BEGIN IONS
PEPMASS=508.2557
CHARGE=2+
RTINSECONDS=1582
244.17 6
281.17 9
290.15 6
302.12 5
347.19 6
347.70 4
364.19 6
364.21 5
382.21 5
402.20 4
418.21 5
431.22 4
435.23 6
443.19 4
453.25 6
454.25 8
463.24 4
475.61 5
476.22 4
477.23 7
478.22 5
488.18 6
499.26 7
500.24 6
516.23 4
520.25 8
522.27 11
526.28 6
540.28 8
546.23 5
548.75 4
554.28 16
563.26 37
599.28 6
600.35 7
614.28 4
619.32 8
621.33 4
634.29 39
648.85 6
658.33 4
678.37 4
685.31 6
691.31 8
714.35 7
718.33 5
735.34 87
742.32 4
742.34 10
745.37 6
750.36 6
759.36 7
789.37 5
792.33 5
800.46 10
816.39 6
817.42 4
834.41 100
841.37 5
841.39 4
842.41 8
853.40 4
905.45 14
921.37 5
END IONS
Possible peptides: unknown
Neutral mass: 1014.497 Da

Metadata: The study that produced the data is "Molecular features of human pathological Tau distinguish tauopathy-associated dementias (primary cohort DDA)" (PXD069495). The sample is from Homo sapiens. Experimental condition: material: cerebral cortex; clinical group: chronic traumatic encephalopathy; extract: sarkosyl-insoluble fraction. Digestion: trypsin. MS/MS acquired on timsTOF Pro.